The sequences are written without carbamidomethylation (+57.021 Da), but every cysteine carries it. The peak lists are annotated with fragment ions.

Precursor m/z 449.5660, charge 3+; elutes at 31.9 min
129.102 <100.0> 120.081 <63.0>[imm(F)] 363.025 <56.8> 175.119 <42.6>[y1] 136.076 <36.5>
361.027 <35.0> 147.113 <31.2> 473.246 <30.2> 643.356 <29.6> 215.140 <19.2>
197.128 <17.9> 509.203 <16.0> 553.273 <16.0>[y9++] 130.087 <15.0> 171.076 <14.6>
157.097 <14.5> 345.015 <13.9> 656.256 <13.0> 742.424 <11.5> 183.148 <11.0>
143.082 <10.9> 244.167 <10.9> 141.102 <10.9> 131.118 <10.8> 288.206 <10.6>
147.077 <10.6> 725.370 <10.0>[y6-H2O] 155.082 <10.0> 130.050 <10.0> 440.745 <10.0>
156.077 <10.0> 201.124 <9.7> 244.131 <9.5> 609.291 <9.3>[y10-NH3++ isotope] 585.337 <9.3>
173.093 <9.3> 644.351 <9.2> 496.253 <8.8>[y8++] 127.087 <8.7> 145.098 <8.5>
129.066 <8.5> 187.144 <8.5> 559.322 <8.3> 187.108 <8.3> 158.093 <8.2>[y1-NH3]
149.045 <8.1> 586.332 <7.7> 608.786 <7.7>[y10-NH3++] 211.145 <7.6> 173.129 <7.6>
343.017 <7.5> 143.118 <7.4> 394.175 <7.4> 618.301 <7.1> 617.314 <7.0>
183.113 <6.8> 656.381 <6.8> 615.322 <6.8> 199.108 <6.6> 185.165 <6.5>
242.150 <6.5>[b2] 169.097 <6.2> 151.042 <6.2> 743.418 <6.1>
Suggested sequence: LQNFTAPEDRR 90%
Share of listed intensity explained: 18%
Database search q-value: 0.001
Measured neutral mass: 1345.676 Da
Order not fixed by the main ion series: L1-Q2, F4-R10

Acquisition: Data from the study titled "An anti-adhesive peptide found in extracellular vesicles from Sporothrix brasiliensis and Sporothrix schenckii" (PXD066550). Organism: Sporothrix sp. Digestion protease: trypsin. Tandem mass spectra were obtained on Orbitrap Exploris 480 by means of HCD fragmentation.